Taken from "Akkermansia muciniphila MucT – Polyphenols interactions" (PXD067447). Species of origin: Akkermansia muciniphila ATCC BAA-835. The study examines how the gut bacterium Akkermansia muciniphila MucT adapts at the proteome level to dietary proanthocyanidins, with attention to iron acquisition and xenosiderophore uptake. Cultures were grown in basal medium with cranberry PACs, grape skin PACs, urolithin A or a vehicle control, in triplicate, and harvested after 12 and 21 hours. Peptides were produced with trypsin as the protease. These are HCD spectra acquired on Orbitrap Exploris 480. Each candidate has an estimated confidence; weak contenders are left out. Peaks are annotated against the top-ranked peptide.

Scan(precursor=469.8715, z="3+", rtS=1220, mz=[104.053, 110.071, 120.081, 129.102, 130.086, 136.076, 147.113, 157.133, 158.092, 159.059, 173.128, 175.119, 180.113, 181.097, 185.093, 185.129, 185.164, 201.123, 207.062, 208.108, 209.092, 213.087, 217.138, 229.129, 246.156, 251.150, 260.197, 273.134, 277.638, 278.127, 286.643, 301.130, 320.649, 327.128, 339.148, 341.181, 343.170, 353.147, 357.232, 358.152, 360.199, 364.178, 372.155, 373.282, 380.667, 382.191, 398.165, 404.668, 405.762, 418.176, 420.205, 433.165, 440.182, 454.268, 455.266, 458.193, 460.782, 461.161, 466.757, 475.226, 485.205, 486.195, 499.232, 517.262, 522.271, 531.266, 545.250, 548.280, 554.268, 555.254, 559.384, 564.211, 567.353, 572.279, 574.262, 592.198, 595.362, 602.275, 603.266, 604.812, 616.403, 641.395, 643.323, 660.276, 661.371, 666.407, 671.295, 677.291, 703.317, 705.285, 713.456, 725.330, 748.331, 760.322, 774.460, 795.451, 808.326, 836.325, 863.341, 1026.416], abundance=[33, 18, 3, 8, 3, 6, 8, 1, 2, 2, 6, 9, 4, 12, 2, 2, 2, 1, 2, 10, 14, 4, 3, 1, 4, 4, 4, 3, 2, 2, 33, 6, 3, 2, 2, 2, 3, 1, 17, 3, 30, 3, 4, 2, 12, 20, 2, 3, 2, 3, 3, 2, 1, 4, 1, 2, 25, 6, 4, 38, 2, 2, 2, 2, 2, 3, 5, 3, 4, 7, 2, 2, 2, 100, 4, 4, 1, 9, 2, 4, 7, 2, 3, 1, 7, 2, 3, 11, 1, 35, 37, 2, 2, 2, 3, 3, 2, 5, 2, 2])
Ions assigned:
ion	m/z
y1+	175.119
y2+	246.156
y3+	360.199
y4+	475.226
y5+	572.279
y5++	286.643
y6+	703.317
y9+	1026.416
b3+	382.191
b4+	545.250
b4++	273.134
b5+	602.275
b6+	705.285
b6++	353.147
b7+	836.325
y1-NH3+	158.092
y2-NH3+	229.129
y3-NH3+	343.170
y5-H2O+	554.268
y5-NH3+	555.254
y5-H2O++	277.638
y5-NH3++	278.127
b3-H2O+	364.178
a2+	217.138
a4+	517.262
a6+	677.291
a7+	808.326
int PD-CO	185.093
int PD	213.087
int LH	251.150
int HY	301.130
int PDN	327.128
int HYG	358.152
int PDNA	398.165
int HYGC	461.161
immonium M	104.053
immonium H	110.071
immonium Y	136.076
Peptide call: MLHYGCMPDNAR, probability 99%
Formula: C58H90N18O17S3; Explained intensity: 60%; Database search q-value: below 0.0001; Taxon: Akkermansia muciniphila
Looks chimeric with: QPPGSVLLK (2+, m/z 469.79): y1+ 147.113, y2+ 260.197, y3+ 373.282, y5+ 559.384, y6+ 616.403, y7+ 713.456